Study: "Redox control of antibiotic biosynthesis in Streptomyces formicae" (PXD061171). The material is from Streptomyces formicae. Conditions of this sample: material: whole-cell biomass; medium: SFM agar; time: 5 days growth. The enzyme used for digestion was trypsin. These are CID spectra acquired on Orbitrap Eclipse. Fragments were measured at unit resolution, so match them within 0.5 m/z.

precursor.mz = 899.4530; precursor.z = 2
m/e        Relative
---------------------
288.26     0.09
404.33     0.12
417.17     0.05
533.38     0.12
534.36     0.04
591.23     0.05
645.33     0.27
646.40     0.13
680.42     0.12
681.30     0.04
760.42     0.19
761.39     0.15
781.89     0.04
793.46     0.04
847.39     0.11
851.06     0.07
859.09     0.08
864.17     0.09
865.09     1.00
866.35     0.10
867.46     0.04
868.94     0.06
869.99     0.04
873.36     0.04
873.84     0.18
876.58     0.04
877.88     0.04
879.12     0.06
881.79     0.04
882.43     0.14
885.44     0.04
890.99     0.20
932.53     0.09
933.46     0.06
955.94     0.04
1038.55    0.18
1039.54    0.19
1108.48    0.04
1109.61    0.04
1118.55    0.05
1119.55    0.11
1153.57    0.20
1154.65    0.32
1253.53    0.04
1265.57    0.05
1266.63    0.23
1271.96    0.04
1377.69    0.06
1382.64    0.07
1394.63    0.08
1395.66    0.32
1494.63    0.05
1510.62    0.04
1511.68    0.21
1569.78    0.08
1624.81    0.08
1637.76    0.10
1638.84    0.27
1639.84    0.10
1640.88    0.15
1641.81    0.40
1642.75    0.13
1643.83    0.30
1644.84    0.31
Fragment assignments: y5 (645.33); b7 (1153.57); y6 (760.42); b6 (1038.55); y5 isotope (646.40); b1 (404.33); b3 (680.42); b2 (533.38); b4 (866.35); y2 (288.26); y8 (932.53); y11 (1394.63); y11-NH3 (1377.69); y8 isotope (933.46); y9 (1118.55); y3 (417.17); y10 (1265.57); b4 isotope (867.46); b3 isotope (681.30); b10 (1510.62); b2 isotope (534.36)
Rank 1: (+304.21)-VEFWGDDVEEIR (prob. 99%)
Molecular formula: C75[13C]7H121N17[15N]2O26 | Explained intensity: 26% | Organism: Streptomyces formicae | Precursor neutral mass: 1796.891 Da | Residues whose order the peaks leave open: G5-D6, V8-E9, I11-R12